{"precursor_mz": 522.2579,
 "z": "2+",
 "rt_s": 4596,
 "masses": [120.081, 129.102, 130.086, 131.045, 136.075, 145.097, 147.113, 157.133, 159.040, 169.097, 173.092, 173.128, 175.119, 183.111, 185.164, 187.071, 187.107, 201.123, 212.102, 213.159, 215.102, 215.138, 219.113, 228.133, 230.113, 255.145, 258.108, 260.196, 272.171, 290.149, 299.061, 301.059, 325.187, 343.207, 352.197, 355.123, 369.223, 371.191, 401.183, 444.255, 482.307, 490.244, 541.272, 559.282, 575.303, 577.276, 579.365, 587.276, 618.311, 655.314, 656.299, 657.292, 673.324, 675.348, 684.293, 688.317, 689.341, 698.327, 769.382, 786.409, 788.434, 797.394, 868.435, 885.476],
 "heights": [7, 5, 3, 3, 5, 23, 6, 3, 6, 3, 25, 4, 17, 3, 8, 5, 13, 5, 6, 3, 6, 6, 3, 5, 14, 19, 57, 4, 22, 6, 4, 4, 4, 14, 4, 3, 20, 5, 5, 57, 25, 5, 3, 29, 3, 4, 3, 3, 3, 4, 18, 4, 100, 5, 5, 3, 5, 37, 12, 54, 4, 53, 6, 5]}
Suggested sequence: (+43.01)-DVLNDTAPR
Confidence: 0.99
Mods: carbamylation on the N-terminus; Chemical formula: C42H70N14O17; Calculated mass: 1042.5043 Da; Cleavages seen: 8 of 8; Measured neutral mass: 1042.501 Da
Peak identities: 131.045 = a1; 145.097 = int. TA-CO; 159.040 = b1; 169.097 = int. AP; 173.092 = int. TA; 175.119 = y1; 185.164 = int. VL-CO; 213.159 = int. VL; 228.133 = int. LN; 230.113 = a2; 255.145 = y2-NH3; 258.108 = b2; 272.171 = y2; 343.207 = y3; 371.191 = b3; 444.255 = y4; 541.272 = y5-H2O; 559.282 = y5; 655.314 = y6-H2O; 656.299 = y6-NH3; 673.324 = y6; 769.382 = y7-NH3; 786.409 = y7; 885.476 = y8

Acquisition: The biological material was derived from Homo sapiens. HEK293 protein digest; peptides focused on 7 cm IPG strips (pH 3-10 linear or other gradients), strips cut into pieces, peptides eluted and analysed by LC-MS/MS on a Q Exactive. Sample details: run type: fraction series; strain: HEK293; material: cells; dose: 250 µg peptide; fraction: 01. Proteolysis: trypsin. Precursor fragmentation: HCD.